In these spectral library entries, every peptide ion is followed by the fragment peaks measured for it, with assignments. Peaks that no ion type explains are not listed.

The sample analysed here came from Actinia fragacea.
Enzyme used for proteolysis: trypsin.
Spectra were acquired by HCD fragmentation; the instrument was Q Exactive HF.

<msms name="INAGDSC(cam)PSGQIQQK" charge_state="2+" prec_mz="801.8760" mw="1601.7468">
<productMz>129.10 130.09 147.11 158.09 186.09 211.11 228.13 244.09 257.16 258.14 275.17 299.17 331.12 339.16 358.13 370.17 385.22 386.20 403.23 471.22 483.25 516.31 611.31 701.39 788.42 793.36 867.46 868.45 885.47 1028.48 1045.50 1046.50 1132.54 1247.55 1304.58 1375.62</productMz>
<y>0.06 0.04 0.10 0.06 0.09 0.08 0.40 0.05 0.06 0.07 0.11 0.12 0.06 0.04 0.06 0.10 0.10 0.14 0.09 0.05 0.08 0.14 0.07 0.11 0.08 0.04 0.04 0.09 1.00 0.04 0.12 0.13 0.18 0.08 0.16 0.14</y>
<label>"y1-H2O" "y1-NH3" "y1" "NA-CO internal" "NA internal" "b2-NH3" "b2" "AGD internal" "y2-H2O" "y2-NH3" "y2" "b3" "AGDS internal" "b4-NH3" "NAGD internal" "PSGQ internal" "y3-H2O" "y3-NH3" "y3" "b5" "PSGQI internal" "y4" "PSGQIQ internal" "y6" "y7" "precursor-NH3++" "y8-H2O" "y8-NH3" "y8" "y9-NH3" "y9" "y9 isotope" "y10" "y11" "y12" "y13"</label>
</msms>
Probability: 99%

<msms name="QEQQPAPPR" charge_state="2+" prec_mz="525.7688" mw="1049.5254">
<productMz>101.07 102.05 175.12 230.11 240.10 241.08 257.12 258.11 352.20 368.15 369.14 369.22 386.16 440.26 496.21 516.76 537.31 648.34 665.37 793.43</productMz>
<y>0.23 0.08 0.20 0.07 0.24 0.16 0.08 0.11 0.12 0.10 0.22 0.38 0.12 0.07 0.08 0.28 1.00 0.07 0.14 0.17</y>
<label>"a1" "E immonium" "y1" "a2" "b2-H2O" "b2-NH3" "QQ internal" "b2" "y3-NH3" "b3-H2O" "b3-NH3" "y3" "b3" "y4" "b4-H2O" "precursor-H2O++" "y5" "y6-NH3" "y6" "y7"</label>
</msms>
Probability: 99%

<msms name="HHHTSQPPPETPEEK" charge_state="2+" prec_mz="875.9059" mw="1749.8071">
<productMz>110.07 129.10 275.12 276.15 394.17 454.20 502.25 513.23 603.29 710.30 728.32 807.37 829.38 926.44 1005.48 1023.49 1231.55 1339.63 1476.68</productMz>
<y>0.32 0.28 0.90 0.18 0.23 0.16 0.60 0.12 0.16 0.21 0.60 0.19 0.17 0.28 0.17 1.00 0.14 0.21 0.65</y>
<label>"H immonium" "y1-H2O" "b2" "y2" "b3-H2O" "HTSQ internal" "y4" "b4" "y5" "b6-H2O" "b6" "y14++" "y7" "y8" "y9-H2O" "y9" "b11-H2O" "y12" "y13"</label>
</msms>
Probability: 99%

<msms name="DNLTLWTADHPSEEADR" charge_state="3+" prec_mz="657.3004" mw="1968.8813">
<productMz>110.07 159.09 175.12 187.14 202.08 212.07 213.05 215.14 230.08 343.16 426.20 427.18 444.21 470.71 563.74 614.26 698.29 698.79 706.29 707.30 763.84 803.35 814.37 940.41 1055.43 1126.47 1227.52</productMz>
<y>0.17 0.24 0.25 0.15 0.14 0.11 0.15 0.12 1.00 0.16 0.20 0.09 0.09 0.13 0.11 0.36 0.11 0.11 0.09 0.55 0.25 0.78 0.29 0.27 0.12 0.14 0.19</y>
<label>"H immonium" "W immonium" "y1" "LT-CO internal" "a2" "b2-H2O" "b2-NH3" "LT internal" "b2" "b3" "b4-H2O" "b4-NH3" "b4" "y8++" "y10++" "y11++" "y12-H2O++" "y12-NH3++" "y6" "y12++" "y13++" "y7" "y14++" "y8" "y9" "y10" "y11"</label>
</msms>
Probability: 99%